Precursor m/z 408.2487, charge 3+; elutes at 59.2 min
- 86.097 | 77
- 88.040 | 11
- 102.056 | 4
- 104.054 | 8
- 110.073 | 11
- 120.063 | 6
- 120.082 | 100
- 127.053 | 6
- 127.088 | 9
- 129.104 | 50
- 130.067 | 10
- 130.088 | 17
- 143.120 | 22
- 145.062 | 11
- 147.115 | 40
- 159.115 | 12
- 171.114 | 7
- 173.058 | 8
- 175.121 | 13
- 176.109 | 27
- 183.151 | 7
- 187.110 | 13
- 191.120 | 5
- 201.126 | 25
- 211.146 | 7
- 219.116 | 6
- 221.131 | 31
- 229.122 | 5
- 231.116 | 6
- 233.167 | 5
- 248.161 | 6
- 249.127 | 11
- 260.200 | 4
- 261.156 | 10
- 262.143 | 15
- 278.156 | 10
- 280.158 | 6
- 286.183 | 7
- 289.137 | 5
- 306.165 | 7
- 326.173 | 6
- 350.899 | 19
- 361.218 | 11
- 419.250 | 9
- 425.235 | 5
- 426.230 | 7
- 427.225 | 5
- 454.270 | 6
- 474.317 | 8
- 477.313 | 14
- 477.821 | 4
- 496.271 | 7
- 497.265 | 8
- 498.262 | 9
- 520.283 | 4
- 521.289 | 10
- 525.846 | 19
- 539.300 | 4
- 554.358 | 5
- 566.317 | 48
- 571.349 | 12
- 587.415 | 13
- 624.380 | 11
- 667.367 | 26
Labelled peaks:
* 147.115 = y1 +K
* 262.143 = y2 +D
* 361.218 = y3 +V
* 571.349 = y5 +PI
* 286.183 = y5(2+)
* 477.313 = y8(2+) +IRL
* 525.846 = y9(2+) +P
* 350.899 = y9(3+)
* 554.358 = y10(2+) +G
* 173.058 = b2 +DG
* 539.300 = b5 +PIR
* 129.104 = y1-H2O
* 130.088 = y1-NH3
* 521.289 = b5-H2O
* 88.040 = a1
* 145.062 = a2
* 86.097 = imm(L/I)
Top candidate: DGPIRLPIVDK - confident, 99%
Precursor error: +13.2 ppm | Intensity explained: 36% | Measured neutral mass: 1221.724 Da | Order not fixed by the main ion series: I4-R5, P7-I8

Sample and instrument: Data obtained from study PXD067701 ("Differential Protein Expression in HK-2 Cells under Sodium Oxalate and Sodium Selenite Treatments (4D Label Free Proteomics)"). The specimen is from Homo sapiens. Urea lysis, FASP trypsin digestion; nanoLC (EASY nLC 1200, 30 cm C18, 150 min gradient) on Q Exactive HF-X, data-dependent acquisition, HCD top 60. Sample details: strain: HK-2; material: cells. The proteins underwent trypsin digestion. Fragment ions were generated by HCD.